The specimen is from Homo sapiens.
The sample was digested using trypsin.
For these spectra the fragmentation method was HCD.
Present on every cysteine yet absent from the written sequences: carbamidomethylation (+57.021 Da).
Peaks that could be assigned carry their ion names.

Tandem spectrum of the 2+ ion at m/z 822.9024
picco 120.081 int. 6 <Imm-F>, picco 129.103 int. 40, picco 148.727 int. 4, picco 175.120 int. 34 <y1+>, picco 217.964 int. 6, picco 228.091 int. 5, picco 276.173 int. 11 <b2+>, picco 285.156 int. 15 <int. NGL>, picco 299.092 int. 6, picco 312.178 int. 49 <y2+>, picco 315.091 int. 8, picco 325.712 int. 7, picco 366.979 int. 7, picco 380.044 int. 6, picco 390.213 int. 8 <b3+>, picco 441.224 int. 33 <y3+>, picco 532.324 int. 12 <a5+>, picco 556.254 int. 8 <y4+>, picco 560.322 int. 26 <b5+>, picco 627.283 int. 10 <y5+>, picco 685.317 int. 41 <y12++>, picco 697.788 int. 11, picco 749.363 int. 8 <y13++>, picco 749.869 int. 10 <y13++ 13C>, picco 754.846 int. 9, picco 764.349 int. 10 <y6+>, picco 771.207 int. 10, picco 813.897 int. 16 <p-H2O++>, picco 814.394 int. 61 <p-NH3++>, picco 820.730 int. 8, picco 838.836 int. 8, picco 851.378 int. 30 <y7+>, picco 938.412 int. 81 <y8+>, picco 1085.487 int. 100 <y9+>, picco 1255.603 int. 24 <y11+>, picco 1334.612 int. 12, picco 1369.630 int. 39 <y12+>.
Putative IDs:
1) FKNGLFSSHADEHR (0.99)
PTMs: none | Calculated mass: 1643.7805 Da | Share of listed intensity explained: 81% | From protein: Ectonucleoside triphosphate diphosphohydrolase 7 (ENTPD7, Q9NQZ7) | Position in protein: 459-472 | Species: Homo sapiens | Neutral mass: 1643.790 Da | Order not shown by the fragments: G4-L5